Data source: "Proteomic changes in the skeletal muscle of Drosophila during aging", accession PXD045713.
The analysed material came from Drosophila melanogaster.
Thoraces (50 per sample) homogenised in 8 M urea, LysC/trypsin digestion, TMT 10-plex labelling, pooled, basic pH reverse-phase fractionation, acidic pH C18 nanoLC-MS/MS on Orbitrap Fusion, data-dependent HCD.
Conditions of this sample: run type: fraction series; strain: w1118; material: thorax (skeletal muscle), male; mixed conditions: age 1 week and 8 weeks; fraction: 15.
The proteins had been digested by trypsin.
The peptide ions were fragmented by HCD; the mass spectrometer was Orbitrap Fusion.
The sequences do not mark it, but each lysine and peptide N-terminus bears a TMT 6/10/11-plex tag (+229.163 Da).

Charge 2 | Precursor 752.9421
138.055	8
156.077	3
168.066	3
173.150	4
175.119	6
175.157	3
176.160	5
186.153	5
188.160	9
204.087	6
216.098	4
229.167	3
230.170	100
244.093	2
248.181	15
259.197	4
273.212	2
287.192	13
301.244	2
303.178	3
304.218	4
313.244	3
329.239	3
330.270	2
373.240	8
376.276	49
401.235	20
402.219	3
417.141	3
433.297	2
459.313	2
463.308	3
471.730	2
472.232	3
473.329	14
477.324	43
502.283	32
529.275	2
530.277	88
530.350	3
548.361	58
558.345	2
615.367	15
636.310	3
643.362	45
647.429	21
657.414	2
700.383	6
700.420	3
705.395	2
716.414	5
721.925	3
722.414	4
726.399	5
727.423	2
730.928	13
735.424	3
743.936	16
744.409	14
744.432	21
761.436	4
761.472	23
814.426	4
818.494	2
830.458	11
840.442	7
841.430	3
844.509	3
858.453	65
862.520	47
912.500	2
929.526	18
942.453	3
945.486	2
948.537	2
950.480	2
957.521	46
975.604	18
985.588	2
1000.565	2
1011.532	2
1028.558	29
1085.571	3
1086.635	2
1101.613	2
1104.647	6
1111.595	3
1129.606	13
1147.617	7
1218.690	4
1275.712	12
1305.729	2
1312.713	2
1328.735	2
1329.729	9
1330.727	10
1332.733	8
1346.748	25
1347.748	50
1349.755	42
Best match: GNEITNVATK
Conf.: confident, 99%
Modified residues: only the fixed ones
Chemical formula: C59[13C]8H115N15[15N]2O21
Bonds covered: 9 of 9
Order taken from the database: none
Interpreted peaks: 216.098 [int TN]; 230.170 [whole tag]; 244.093 [int NE]; 259.197 [a1]; 287.192 [b1]; 373.240 [a2]; 376.276 [y1]; 401.235 [b2]; 459.313 [y2-H2O]; 477.324 [y2]; 502.283 [a3]; 530.277 [b3]; 530.350 [y3-H2O]; 548.361 [y3]; 615.367 [a4]; 643.362 [b4]; 647.429 [y4]; 716.414 [a5]; 726.399 [b5-H2O]; 743.936 [precursor-H2O(2+)]; 744.409 [b5]; 744.432 [precursor-NH3(2+)]; 761.472 [y5]; 830.458 [a6]; 840.442 [b6-H2O]; 841.430 [b6-NH3]; 844.509 [y6-H2O]; 858.453 [b6]; 862.520 [y6]; 929.526 [a7]; 957.521 [b7]; 975.604 [y7]; 1000.565 [a8]; 1011.532 [b8-NH3]; 1028.558 [b8]; 1086.635 [y8-H2O]; 1101.613 [a9]; 1104.647 [y8]; 1111.595 [b9-H2O]; 1129.606 [b9]; 1218.690 [y9]